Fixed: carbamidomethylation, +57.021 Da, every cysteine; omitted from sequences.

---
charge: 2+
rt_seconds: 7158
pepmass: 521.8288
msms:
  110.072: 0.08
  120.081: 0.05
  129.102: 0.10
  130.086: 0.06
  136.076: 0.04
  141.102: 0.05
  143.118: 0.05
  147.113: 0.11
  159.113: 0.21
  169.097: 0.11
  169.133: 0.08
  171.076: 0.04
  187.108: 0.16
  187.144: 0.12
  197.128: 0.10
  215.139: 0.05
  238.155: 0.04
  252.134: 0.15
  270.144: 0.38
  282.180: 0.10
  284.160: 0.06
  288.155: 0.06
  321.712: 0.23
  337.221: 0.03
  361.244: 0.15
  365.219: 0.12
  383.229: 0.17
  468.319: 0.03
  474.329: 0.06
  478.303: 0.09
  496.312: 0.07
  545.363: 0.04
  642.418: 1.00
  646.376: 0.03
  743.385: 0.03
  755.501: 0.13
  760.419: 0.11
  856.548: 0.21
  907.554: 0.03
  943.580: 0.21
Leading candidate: VSTLPAITLK (99%)
Formula: C48H87N11O14
Calculated mass: 1041.6434 Da
Precursor mass error: -0.3 ppm
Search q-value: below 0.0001
Protein: Cathepsin D (CTSD, P07339)
Residues: 332-341
Organism: Homo sapiens
Precursor neutral mass: 1041.643 Da
Stretches of unproven order: T8-L9
Peak identities: {"y1": 147.113, "y3": 361.244, "y4": 474.329, "y5": 545.363, "y6": 642.418, "y6++": 321.712, "y7": 755.501, "y8": 856.548, "y9": 943.580, "b2": 187.108, "b3": 288.155, "y1-H2O": 129.102, "y1-NH3": 130.086, "b2-H2O": 169.097, "b3-H2O": 270.144, "b4-H2O": 383.229, "a2": 159.113, "int TL-CO": 187.144, "int TL-H2O": 197.128, "int TL": 215.139, "int LPA": 282.180, "int PAITL": 496.312}

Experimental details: Sample from Homo sapiens. Sample details: material: brain; extract: sarkosyl-insoluble fraction; clinical group: Parkinson's disease; method: label-free LC-MS/MS, Q Exactive Plus. Digestion enzyme: trypsin. For these spectra the fragmentation method was HCD.